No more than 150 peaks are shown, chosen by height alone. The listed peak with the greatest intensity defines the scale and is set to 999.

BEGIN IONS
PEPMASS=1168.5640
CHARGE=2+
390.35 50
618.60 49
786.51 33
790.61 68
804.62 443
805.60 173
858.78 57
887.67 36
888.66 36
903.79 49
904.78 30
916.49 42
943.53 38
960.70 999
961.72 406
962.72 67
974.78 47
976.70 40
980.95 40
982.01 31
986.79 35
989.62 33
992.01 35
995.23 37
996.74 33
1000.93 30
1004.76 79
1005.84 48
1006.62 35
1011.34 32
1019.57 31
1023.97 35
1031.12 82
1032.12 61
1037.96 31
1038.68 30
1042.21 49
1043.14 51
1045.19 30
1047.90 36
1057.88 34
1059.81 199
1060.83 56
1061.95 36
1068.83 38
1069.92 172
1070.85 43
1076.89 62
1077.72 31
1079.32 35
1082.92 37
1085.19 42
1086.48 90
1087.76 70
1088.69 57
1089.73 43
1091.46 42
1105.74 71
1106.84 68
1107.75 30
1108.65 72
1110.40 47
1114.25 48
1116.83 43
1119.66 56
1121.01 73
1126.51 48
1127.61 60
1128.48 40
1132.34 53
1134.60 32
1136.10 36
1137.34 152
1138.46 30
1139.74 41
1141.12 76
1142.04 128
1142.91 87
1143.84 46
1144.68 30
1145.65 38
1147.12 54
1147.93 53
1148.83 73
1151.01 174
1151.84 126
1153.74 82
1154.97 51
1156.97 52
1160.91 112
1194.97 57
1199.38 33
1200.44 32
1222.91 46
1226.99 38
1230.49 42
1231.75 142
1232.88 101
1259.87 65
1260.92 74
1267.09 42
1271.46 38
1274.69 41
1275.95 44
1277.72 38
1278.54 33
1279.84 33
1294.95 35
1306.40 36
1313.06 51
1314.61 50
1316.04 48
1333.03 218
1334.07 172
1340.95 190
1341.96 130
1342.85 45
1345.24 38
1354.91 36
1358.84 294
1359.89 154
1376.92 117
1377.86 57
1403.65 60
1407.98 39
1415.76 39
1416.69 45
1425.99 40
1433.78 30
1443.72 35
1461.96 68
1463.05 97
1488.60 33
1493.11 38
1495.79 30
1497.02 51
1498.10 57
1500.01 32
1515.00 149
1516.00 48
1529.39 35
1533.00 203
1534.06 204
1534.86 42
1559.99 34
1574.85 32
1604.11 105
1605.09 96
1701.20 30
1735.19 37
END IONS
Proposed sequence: VATESNMAAETATVGVWIDAGSR
Est. probability: 0.99
Precursor error: +0.9 ppm
Matched intensity: 41%
Fragment matches: y(6) at 618.60, y(8) at 903.79, y(9) at 960.70, y(10) at 1059.81, y(11) at 1160.91, y(12) at 1231.75, y(13) at 1333.03, y(14) at 1461.96, y(16) at 1604.11, y(17) at 1735.19, b(10) at 1004.76, b(11) at 1105.74, b(13) at 1277.72, b(14) at 1376.92, b(11)-H2O at 1087.76, b(13)-H2O at 1259.87, b(14)-H2O at 1358.84, a(10) at 976.70, y(7) or b(8) at 804.62, b(16)-H2O or y(15)-H2O at 1515.00, y(15) or b(16) at 1533.00, y(8) M+1 at 904.78, y(9) M+1 at 961.72, b(10) M+1 at 1005.84, y(10) M+1 at 1060.83, y(12) M+1 at 1232.88, b(13) M+1 at 1278.54, y(13) M+1 at 1334.07, b(14) M+1 at 1377.86, y(16) M+1 at 1605.09

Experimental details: Organism(s): Selaginella moellendorffii. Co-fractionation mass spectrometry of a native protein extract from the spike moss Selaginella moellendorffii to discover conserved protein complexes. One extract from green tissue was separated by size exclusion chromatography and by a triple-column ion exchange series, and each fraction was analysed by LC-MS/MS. Proteins were cut into peptides with trypsin. Acquisition instrument: Orbitrap Fusion Lumos. Fragments were measured at unit resolution, so match them within 0.5 m/z.